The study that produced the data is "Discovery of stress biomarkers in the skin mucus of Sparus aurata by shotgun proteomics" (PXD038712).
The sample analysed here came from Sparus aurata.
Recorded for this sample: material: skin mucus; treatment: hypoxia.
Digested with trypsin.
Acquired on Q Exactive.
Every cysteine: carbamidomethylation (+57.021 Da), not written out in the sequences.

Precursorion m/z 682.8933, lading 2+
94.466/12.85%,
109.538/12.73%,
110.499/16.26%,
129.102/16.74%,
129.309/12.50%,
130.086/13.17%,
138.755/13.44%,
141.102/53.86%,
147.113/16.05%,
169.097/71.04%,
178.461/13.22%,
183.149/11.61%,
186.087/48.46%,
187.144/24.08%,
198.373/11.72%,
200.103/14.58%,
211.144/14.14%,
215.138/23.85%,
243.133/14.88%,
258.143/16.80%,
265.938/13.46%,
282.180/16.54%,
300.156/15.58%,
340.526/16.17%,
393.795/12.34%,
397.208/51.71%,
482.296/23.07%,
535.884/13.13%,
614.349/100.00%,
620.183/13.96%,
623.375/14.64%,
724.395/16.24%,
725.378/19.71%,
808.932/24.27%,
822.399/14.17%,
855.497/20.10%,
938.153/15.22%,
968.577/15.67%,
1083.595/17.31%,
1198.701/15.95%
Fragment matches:
mz,ion
614.349,y(5)
169.097,b(2)
141.102,a(2)
397.208,b(4)
215.138,internal IE-28
855.497,y(7)
725.378,y(6)-17
1083.595,y(9)
258.143,y(2)-17
129.102,y(1)-18
282.180,b(3)
724.395,y(6)-18
147.113,y(1)
968.577,y(8)
300.156,internal ALD
243.133,internal IE
623.375,b(6)
211.144,internal PI
130.086,y(1)-17
183.149,internal PI-28
Matches:
#1 PALDLLQPIEQK: very strong, 99%
Modifications: none | Error: +0.7 ppm | Bond coverage: 7 of 11 | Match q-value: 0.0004 | From protein: Rab GDP dissociation inhibitor (GDI2, A0A671WL85) | Residues: 365-376 | Precursor neutral mass: 1363.772 Da | Residues whose order the peaks leave open: P1-A2, P8-Q11